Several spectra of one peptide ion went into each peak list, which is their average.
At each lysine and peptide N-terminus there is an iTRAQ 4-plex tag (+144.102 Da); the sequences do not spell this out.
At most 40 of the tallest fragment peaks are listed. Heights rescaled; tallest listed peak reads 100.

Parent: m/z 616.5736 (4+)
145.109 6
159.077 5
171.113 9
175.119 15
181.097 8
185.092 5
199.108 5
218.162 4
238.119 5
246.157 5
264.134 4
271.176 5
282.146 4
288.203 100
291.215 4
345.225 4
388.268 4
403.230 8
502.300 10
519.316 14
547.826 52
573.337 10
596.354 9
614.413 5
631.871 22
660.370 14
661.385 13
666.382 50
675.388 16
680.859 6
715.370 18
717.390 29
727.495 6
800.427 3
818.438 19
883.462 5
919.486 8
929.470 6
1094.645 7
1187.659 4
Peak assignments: 175.12 [y1], 288.20 [y2], 403.23 [y3], 502.30 [y4], 573.34 [y5], 660.37 [y6], 717.39 [y7], 818.44 [y8], 919.49 [y9], 246.16 [b1], 345.23 [b2], 614.41 [b4], 727.50 [b5], 680.86 [b12^2+], 271.18 [y2-NH3], 800.43 [y8-H2O], 519.32 [b9-H3PO4^2+], 1094.65 [b10-H3PO4], 547.83 [b10-H3PO4^2+], 596.35 [b11-H3PO4^2+], 631.87 [b12-H3PO4^2+], 675.39 [b13-H3PO4^2+], 715.37 [b13-H2O^2+], 218.16 [a1], 159.08 [internal-AS], 171.11 [internal-AV], 181.10 [internal-PT-H2O], 185.09 [internal-PS], 199.11 [internal-PT], 145.11 [tag ion]
Best hit: TVIRLPSGS[+79.9663]GPASPTTGSAVDIR
Estimated probability: 0.60
Competing matches: TVIRLPS[+79.9663]GSGPASPTTGSAVDIR (prob. 0.40)
Same sequence; the site is what is uncertain.

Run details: Organism of origin: Mus musculus. The technique used to fragment the peptides was HCD.